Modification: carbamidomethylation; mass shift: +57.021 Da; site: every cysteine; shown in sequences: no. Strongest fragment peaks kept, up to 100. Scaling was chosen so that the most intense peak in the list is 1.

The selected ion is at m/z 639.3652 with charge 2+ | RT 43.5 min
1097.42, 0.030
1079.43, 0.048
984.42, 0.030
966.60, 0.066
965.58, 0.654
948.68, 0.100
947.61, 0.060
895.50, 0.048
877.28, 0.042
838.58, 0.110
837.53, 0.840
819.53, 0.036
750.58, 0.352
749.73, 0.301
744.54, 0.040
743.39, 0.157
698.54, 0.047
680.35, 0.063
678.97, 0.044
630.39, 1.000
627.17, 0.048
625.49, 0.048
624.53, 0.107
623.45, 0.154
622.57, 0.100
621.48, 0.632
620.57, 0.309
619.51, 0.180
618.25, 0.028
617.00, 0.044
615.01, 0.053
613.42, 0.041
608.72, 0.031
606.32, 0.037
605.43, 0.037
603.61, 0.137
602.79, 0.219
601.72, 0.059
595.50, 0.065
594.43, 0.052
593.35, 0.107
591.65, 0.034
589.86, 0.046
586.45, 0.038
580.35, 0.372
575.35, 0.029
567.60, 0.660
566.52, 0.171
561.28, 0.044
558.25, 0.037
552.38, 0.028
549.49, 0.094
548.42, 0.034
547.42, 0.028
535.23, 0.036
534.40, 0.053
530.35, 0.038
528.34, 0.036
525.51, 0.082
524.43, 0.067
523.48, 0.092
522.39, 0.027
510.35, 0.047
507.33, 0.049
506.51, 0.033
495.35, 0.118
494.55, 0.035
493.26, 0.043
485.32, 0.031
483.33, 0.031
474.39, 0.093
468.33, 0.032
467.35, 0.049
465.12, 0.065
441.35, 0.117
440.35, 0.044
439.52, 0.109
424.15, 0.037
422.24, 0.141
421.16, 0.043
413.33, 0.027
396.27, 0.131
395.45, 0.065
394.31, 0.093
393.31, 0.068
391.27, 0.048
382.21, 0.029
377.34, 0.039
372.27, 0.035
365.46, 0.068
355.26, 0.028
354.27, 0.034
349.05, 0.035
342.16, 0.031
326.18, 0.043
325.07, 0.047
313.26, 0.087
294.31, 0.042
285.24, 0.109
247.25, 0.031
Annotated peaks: 294.31 (y2+), 422.24 (y4+), 523.48 (y5+), 580.35 (y6+), 750.58 (y8+), 837.53 (y9+), 965.58 (y10+), 313.26 (b4+), 441.35 (b5+), 528.34 (b6+), 698.54 (b8+), 819.53 (y9-H2O+), 947.61 (y10-H2O+), 474.39 (y10-H2O++), 510.35 (b6-H2O+), 623.45 (b7-H2O+), 680.35 (b8-H2O+), 895.50 (b11-H2O+), 285.24 (a4+), 413.33 (a5+), 613.42 (a7+), 630.39 (parent-H2O++), 838.58 (y9+ 13C)
Top hit: VGGVQSLGGTGALR[Label:13C(6)], very high
Modified residues: a heavy SILAC label on R14
Mass error: -2.8 ppm
Share of listed intensity explained: 42%
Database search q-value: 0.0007
Observed mass: 1276.716 Da
Order not fixed by the main ion series: V1-V4, L7-G8, G11-A12, L13-R14

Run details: In terms of species, the sample is from Mus musculus. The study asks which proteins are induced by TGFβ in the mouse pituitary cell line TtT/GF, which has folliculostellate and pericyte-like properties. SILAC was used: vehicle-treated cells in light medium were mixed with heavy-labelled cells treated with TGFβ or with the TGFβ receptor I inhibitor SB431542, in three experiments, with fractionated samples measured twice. The sample: strain: TtT/GF; material: cultured cells; silac mix: vehicle (light) and TGFβ (heavy); fraction: fraction 21. Proteolysis: trypsin. The instrument in this experiment was LTQ Orbitrap. Fragment masses are of low resolution, good to about 0.5 m/z.